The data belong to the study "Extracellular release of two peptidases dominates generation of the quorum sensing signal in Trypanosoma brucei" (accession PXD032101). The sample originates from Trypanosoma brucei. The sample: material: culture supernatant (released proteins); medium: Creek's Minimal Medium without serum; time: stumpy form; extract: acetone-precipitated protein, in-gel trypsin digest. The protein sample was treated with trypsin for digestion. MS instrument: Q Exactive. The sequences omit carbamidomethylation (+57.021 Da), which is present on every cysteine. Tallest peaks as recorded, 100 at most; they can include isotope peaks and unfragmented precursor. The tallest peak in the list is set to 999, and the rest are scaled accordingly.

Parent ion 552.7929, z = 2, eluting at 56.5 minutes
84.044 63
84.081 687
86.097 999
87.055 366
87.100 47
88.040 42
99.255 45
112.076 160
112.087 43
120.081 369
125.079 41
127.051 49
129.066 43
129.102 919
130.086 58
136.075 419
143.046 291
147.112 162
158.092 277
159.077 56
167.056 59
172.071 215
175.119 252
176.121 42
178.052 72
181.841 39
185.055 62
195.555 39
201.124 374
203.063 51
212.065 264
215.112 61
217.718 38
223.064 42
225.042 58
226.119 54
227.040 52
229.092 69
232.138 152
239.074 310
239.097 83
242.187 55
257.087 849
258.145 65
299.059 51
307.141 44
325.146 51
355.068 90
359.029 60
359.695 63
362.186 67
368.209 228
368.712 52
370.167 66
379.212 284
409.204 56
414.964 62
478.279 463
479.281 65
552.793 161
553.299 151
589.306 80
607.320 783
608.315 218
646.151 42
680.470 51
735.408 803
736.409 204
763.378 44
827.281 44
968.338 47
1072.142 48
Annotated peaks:
ion	m/z
y1 +R	175.12
y2 +G	232.14
y3 +F	379.21
y4 +V	478.28
y5 +E	607.32
y6 +K	735.41
y6 2+	368.21
b2 +[Formyl]-GG	143.05
b3 +N	257.09
b4 +L	370.17
y1-NH3	158.09
y2-NH3	215.11
y3-NH3	362.19
y5-H2O	589.31
y6-NH3 2+	359.70
b3-H2O	239.07
a3	229.09
parent 2+	552.79
int(GN)	172.07
int(LK)	242.19
int(KE)	258.15
E-H2O immonium	84.04
K-NH3 immonium	84.08
L/I immonium	86.10
N immonium	87.06
R-NH3 immonium	112.09
F immonium	120.08
L/I immonium 13C	87.10
y1 13C	176.12
y6 2+ 13C	368.71
y4 13C	479.28
parent 2+ 13C	553.30
y6 13C	736.41
Proposed sequence: [Formyl]-GGNLKEVFGR
ID confidence: 0.90
Chemical formula: C48H77N15O15
Calculated mass: 1103.5724 Da
Error: -1.0 ppm
Intensity explained: 67%
Bond coverage: 8 of 9
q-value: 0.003
Precursor neutral mass: 1103.571 Da
Residues the ladder does not order: G1-G2